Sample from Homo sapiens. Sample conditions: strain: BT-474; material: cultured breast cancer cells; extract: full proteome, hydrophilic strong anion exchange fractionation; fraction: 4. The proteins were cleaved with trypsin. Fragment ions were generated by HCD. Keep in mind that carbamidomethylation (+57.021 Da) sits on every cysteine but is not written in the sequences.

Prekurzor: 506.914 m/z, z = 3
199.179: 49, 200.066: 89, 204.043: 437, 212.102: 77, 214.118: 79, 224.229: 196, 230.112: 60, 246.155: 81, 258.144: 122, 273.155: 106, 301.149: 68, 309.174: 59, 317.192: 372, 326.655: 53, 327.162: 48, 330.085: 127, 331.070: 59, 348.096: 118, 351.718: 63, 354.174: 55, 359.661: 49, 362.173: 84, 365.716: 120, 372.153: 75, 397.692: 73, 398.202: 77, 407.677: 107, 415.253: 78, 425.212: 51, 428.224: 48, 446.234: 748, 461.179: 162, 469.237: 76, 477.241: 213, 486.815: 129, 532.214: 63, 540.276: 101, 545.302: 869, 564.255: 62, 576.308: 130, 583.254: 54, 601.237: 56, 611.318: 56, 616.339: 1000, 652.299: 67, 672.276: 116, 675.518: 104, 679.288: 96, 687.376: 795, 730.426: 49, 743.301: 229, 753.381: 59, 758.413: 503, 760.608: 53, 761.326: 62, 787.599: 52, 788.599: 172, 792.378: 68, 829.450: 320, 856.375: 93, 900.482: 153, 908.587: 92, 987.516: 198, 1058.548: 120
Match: [+43.0058]-CSGIASAAAAAVEAAR (secure)
Molecular formula: C60H103N21O23S
Intensity explained: 67%
From protein: Nicotinate-nucleotide pyrophosphorylase [carboxylating] (QPRT, Q15274)
Protein's organism: Homo sapiens
Precursor neutral mass: 1517.720 Da
Residues the ladder does not order: S2-G3, A15-R16
Labelled peaks: 204.043 b1 | 212.102 internal ASA-H2O | 214.118 internal AAA | 230.112 internal ASA | 246.155 y2 | 258.144 internal SGI | 273.155 y5 2+ | 301.149 internal ASAA | 317.192 y3 | 330.085 b3-H2O | 348.096 b3 | 428.224 y4-H2O | 446.234 y4 | 461.179 b4 | 532.214 b5 | 545.302 y5 | 601.237 b6-H2O | 616.339 y6 | 672.276 b7-H2O | 687.376 y7 | 758.413 y8 | 761.326 b8 | 829.450 y9 | 900.482 y10 | 987.516 y11 | 1058.548 y12